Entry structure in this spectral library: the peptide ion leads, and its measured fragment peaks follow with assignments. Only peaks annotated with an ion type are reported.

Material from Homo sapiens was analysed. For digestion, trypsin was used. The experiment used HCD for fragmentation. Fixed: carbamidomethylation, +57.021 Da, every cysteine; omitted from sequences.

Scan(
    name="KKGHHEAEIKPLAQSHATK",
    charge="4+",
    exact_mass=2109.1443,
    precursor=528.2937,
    ms2=[(110.071, 20, "H immonium"), (129.102, 100, "b2++"), (130.086, 11, "y1-NH3"), (147.112, 14, "y1"), (167.092, 4, "internal GH-CO"), (183.148, 18, "internal PL-CO"), (195.087, 11, "internal GH"), (201.086, 5, "internal EA"), (211.143, 8, "internal PL"), (230.149, 4, "y2-H2O"), (242.185, 7, "internal IK"), (248.160, 15, "y2"), (267.108, 8, "internal HE"), (286.158, 5, "b5-NH3++"), (294.671, 4, "b5++"), (319.196, 9, "y3"), (330.128, 5, "internal EAE"), (350.678, 5, "b6-NH3++"), (359.191, 9, "b6++"), (394.709, 5, "b7++"), (450.718, 7, "b8-NH3++"), (451.276, 9, "b4"), (456.255, 7, "y4"), (459.231, 12, "b8++"), (461.187, 5, "internal GHHE"), (467.187, 5, "internal HEAE"), (467.757, 4, "y9-H2O++"), (476.762, 25, "y9++"), (515.773, 11, "b9++"), (524.035, 7, "precursor-NH3++++"), (524.286, 9, "precursor-NH3++++ M+1"), (540.809, 9, "y10++"), (543.285, 13, "y5"), (553.962, 5, "y15+++"), (571.307, 4, "b5-NH3"), (579.821, 4, "b10++"), (634.325, 5, "internal PLAQSH"), (661.356, 5, "y18+++"), (671.343, 10, "y6"), (697.390, 6, "y13++"), (724.371, 5, "y7-H2O"), (742.381, 30, "y7"), (855.465, 12, "y8"), (900.430, 4, "b8-NH3"), (917.454, 7, "b8"), (934.507, 6, "y9-H2O"), (952.517, 36, "y9"), (1030.539, 12, "b9"), (1080.610, 5, "y10")]
)
Assignment confidence: 0.99

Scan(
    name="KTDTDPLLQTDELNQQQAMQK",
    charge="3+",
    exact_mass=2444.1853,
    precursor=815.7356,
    ms2=[(101.071, 53, "Q immonium"), (102.055, 17, "E immonium"), (104.053, 11, "M immonium"), (129.102, 74, "y1-H2O"), (130.086, 31, "y1-NH3"), (147.112, 54, "y1"), (183.149, 9, "internal PL-CO"), (211.143, 15, "internal PL"), (217.082, 19, "internal TD"), (230.112, 9, "internal QT"), (242.149, 22, "internal LQ"), (245.076, 13, "internal DE"), (257.161, 19, "y2-H2O"), (258.144, 36, "y2-NH3"), (275.171, 32, "y2"), (324.226, 10, "internal PLL"), (346.123, 16, "internal TDE"), (406.211, 49, "y3"), (477.247, 54, "y4"), (543.241, 13, "b5-H2O"), (561.250, 65, "b5"), (588.281, 18, "y5-NH3"), (605.308, 31, "y5"), (658.300, 14, "b6"), (679.323, 11, "b12++"), (716.338, 18, "y6-NH3"), (733.364, 31, "y6"), (771.386, 100, "b7"), (844.394, 21, "y7-NH3"), (861.427, 29, "y7"), (866.452, 10, "b8-H2O"), (884.470, 86, "b8"), (975.465, 63, "y8"), (1012.526, 32, "b9"), (1088.549, 23, "y9"), (1332.611, 14, "y11"), (1357.655, 23, "b12"), (1433.652, 15, "y12")]
)
Assignment confidence: 0.99

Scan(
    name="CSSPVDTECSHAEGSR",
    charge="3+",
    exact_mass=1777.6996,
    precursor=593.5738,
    ms2=[(102.055, 20, "E immonium"), (110.071, 27, "H immonium"), (133.043, 79, "a1"), (157.097, 29, "internal SP-CO"), (169.133, 86, "internal PV-CO"), (175.119, 15, "y1"), (185.091, 30, "internal SP"), (197.128, 32, "internal PV"), (199.070, 6, "internal DT-H2O"), (217.082, 11, "internal DT"), (220.074, 87, "a2"), (230.059, 42, "b2-H2O"), (248.069, 82, "b2"), (266.149, 12, "internal SPV-H2O"), (284.160, 10, "internal SPV"), (312.154, 32, "internal PVD"), (317.090, 74, "b3-H2O"), (319.171, 41, "y3"), (335.101, 65, "b3"), (399.186, 12, "internal SPVD"), (448.214, 33, "y4"), (452.188, 19, "y8++"), (482.207, 17, "y13+++"), (507.705, 11, "y9-H2O++"), (519.251, 45, "y5"), (567.234, 55, "y10++"), (615.743, 17, "y11-H2O++"), (624.748, 97, "y11++"), (656.309, 27, "y6"), (674.282, 47, "y12++"), (713.802, 6, "y13-H2O++"), (714.301, 6, "y13-NH3++"), (722.808, 100, "y13++"), (743.339, 29, "y7"), (766.325, 28, "y14++"), (766.827, 35, "y14++ M+1"), (903.372, 37, "y8"), (1032.407, 20, "y9"), (1133.462, 24, "y10"), (1248.487, 40, "y11")]
)
Assignment confidence: 0.99

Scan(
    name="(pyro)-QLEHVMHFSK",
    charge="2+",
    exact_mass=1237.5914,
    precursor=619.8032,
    ms2=[(101.072, 16, "Q immonium"), (102.056, 18, "E immonium"), (104.053, 9, "M immonium"), (110.072, 88, "H immonium"), (120.081, 100, "F immonium"), (129.103, 96, "y1-H2O"), (130.087, 40, "y1-NH3"), (147.113, 68, "y1"), (197.129, 23, "a2"), (216.135, 24, "y2-H2O"), (234.145, 77, "y2"), (285.136, 12, "internal HF"), (368.176, 12, "internal HVM"), (381.214, 51, "y3"), (416.175, 11, "internal MHF"), (429.701, 37, "b7++"), (443.225, 44, "y7++"), (463.231, 40, "a4"), (491.226, 92, "b4"), (498.739, 10, "y8-H2O++"), (503.241, 10, "b8++"), (507.745, 9, "y8++"), (518.274, 28, "y4"), (537.746, 15, "b9-H2O++"), (546.751, 30, "b9++"), (562.299, 30, "a5"), (590.294, 69, "b5"), (610.798, 27, "precursor-H2O++"), (649.314, 52, "y5"), (721.335, 58, "b6"), (748.382, 41, "y6"), (830.399, 30, "a7"), (858.393, 61, "b7"), (885.440, 16, "y7"), (977.466, 16, "a8"), (1005.464, 19, "b8")]
)
Assignment confidence: 0.99